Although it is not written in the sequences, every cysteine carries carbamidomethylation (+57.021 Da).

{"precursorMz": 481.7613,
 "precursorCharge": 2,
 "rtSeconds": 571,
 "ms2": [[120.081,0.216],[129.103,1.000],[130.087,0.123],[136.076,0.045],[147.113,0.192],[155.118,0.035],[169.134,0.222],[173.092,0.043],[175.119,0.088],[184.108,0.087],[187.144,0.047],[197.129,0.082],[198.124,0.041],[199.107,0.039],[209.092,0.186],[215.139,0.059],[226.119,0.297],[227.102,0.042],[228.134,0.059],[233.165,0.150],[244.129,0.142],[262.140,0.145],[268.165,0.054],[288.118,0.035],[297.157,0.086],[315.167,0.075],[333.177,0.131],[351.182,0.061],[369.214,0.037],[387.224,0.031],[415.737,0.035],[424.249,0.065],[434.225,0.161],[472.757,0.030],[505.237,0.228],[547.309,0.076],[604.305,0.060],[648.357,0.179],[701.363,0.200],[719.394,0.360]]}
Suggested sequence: DKATLTADK
Confidence in the match: 99%
Mods: none
Measured neutral mass: 961.508 Da
Fragment annotation:
y1 147.113
y2 262.140
y3 333.177
y4 434.225
y5 547.309
y6 648.357
y7 719.394
y8^2 424.249
b2 244.129
b3 315.167
y1-H2O 129.103
y1-NH3 130.087
y8-NH3^2 415.737
b2-H2O 226.119
b2-NH3 227.102
b3-H2O 297.157
precursor-H2O^2 472.757
internal AT 173.092
internal TL-CO 187.144
internal TL-H2O 197.129
internal TL 215.139
internal TAD 288.118
internal ATLT 387.224

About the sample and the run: Proteolysis was carried out with trypsin. The peptide ions were fragmented by HCD; the mass spectrometer was Q Exactive HF.